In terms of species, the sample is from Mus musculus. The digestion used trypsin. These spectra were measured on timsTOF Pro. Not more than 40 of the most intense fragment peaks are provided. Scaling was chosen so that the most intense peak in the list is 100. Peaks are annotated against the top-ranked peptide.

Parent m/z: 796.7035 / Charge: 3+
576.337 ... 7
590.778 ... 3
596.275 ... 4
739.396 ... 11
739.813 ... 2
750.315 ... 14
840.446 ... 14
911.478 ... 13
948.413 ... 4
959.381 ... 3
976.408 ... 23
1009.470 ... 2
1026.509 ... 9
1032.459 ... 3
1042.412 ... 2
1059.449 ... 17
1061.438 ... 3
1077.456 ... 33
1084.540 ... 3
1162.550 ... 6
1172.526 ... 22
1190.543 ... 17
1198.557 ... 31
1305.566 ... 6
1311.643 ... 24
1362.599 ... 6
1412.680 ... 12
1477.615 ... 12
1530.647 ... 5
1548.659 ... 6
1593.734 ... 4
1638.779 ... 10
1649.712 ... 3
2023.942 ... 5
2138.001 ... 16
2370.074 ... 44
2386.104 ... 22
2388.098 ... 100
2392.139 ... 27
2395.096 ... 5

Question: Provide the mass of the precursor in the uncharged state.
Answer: 2387.089 Da = 3 × (m/z − 1.00728).

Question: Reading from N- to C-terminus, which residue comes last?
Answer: Lysine, K.

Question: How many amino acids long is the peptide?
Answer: It has 22 residues.

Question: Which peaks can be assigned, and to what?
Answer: 576.337 -> y6, 739.396 -> y7, 840.446 -> y8, 911.478 -> y9, 1026.509 -> y10, 1198.557 -> y12, 1311.643 -> y13, 1412.680 -> y14, 1638.779 -> y16, 2023.942 -> y19, 2138.001 -> y20, 750.315 -> b6, 976.408 -> b8, 1077.456 -> b9, 1190.543 -> b10, 1305.566 -> b11, 1362.599 -> b12, 1477.615 -> b13, 1548.659 -> b14, 1649.712 -> b15, 1009.470 -> y10-NH3, 590.778 -> y12-H2O++, 959.381 -> b8-NH3, 1059.449 -> b9-H2O, 1172.526 -> b10-H2O, 1530.647 -> b14-H2O, 948.413 -> a8, 1162.550 -> a10, 2388.098 -> parent

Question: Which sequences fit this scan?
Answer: SYNDRNPETLN(+0.98)GDATYSSLAAK
How sure: firm

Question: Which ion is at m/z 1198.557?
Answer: Ion: y12. m/z: 1198.557. Corresponds to the last 12 residues (NGDATYSSLAAK), charge 1+.

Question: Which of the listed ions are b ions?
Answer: b6, b8, b9, b10, b11, b12, b13, b14 and b15.

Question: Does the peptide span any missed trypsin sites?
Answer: It contains 1, located after R5.